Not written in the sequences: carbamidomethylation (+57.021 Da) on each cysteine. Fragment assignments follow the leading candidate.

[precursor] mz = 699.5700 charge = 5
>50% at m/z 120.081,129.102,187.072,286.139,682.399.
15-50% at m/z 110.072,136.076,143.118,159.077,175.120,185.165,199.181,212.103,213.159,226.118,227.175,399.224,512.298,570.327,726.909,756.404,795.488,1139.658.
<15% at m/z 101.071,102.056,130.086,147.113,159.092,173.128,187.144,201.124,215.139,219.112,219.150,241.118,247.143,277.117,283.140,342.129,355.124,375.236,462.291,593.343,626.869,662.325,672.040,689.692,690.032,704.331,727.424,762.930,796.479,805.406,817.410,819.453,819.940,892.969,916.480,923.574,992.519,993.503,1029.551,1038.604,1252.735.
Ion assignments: 120.081 [F immonium], 286.139 [b3], 187.072 [b2], 682.399 [y6], 110.072 [H immonium], 159.077 [a2], 795.488 [y7], 185.165 [VL-CO internal], 399.224 [b4], 199.181 [LL-CO internal], 175.120 [y1], 213.159 [VL internal], 1139.658 [y10], 512.298 [b5], 227.175 [LL internal], 212.103 [PN internal], 726.909 [y13++], 570.327 [y10++], 923.574 [y8], 201.124 [SL internal], 101.071 [Q immonium], 819.453 [y15++], 283.140 [PNA internal], 690.032 [y19+++ isotope], 102.056 [E immonium], 375.236 [y3], 215.139 [IT internal], 892.969 [y16++], 1038.604 [y9], 462.291 [y8++], 219.150 [VF-CO internal], 626.869 [y11++], 689.692 [y19+++], 819.940 [b15++], 247.143 [VF internal], 1252.735 [y11], 762.930 [b14++], 187.144 [IT-CO internal], 219.112 [FA internal], 173.128 [SL-CO internal]
Possible identities:
1. DAVLLVFANKQDLPNAM(ox)NAAEITDKLGLHSLR 90%
Modified residues: oxidation on M17; Formula: C153H253N43O48S; Calculated monoisotopic mass: 3492.8399 Da; Share of listed intensity explained: 70%; Bonds covered: 18 of 31; Observed mass: 3492.814 Da

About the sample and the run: The specimen is from Homo sapiens. The sample: material: peripheral blood mononuclear cells; treatment: untreated control; extract: cytoplasmic proteins; method: LC-MS/MS, Q Exactive. The enzyme used for digestion was trypsin. Fragmentation = HCD.